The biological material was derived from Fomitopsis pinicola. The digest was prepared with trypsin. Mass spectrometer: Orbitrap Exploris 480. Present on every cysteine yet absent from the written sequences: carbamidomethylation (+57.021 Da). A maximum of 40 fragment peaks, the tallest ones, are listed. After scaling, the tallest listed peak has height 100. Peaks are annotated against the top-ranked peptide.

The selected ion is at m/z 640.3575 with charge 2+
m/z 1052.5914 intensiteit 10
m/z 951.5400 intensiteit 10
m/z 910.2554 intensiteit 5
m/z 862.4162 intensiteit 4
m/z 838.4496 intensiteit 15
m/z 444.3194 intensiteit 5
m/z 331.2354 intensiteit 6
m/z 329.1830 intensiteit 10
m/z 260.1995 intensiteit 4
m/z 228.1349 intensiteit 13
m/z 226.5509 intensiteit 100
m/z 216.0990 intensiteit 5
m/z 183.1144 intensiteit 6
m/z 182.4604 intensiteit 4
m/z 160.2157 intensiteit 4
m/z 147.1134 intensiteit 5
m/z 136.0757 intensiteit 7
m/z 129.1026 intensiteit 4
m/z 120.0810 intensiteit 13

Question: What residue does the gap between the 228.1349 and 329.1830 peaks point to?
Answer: For a gap of 101.0481, the match is threonine (T), with residue mass 101.0477.

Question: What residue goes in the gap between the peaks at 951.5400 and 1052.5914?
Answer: A difference of 101.0514 is observed; it matches threonine (T), residue mass 101.0477.

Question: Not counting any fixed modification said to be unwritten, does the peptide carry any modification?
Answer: No, there is none to report.

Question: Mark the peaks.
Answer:
147.1134 y1
260.1995 y2
331.2354 y3
444.3194 y4
838.4496 y7
951.5400 y8
1052.5914 y9
228.1349 b2
329.1830 b3
129.1026 y1-H2O
120.0810 imm(F)

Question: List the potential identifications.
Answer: INTLSCFLALK
Conf.: very strong, 99%
Lower-ranked matches: n/a